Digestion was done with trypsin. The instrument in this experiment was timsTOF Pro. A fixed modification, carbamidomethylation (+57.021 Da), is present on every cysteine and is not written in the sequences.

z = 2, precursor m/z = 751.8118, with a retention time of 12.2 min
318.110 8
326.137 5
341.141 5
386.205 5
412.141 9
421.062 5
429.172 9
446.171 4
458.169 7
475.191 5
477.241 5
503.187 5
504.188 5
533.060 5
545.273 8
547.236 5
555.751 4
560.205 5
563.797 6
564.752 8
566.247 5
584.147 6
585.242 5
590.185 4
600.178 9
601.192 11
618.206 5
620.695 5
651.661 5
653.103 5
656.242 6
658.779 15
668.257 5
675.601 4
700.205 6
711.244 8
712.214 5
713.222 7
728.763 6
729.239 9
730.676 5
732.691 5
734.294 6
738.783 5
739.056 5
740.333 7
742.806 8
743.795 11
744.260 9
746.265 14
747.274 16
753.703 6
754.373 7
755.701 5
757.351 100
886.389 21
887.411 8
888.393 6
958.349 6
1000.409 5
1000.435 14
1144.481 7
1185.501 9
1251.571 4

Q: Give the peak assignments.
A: [(757.351, "y7"), (886.389, "y8"), (658.779, "y12^2"), (746.265, "b7"), (1000.435, "y9"), (1185.501, "y11"), (729.239, "b7-NH3"), (564.752, "y10^2"), (742.806, "parent-H2O^2"), (545.273, "y5"), (318.110, "b3"), (740.333, "y7-NH3"), (958.349, "b9"), (503.187, "b5"), (475.191, "a5"), (341.141, "internal NEP"), (555.751, "y10-H2O^2")]

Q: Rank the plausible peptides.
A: GEMGQNEPDQGGQR (confidence 99%)

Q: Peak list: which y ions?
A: y5, y7, y8, y9, y10, y11 and y12.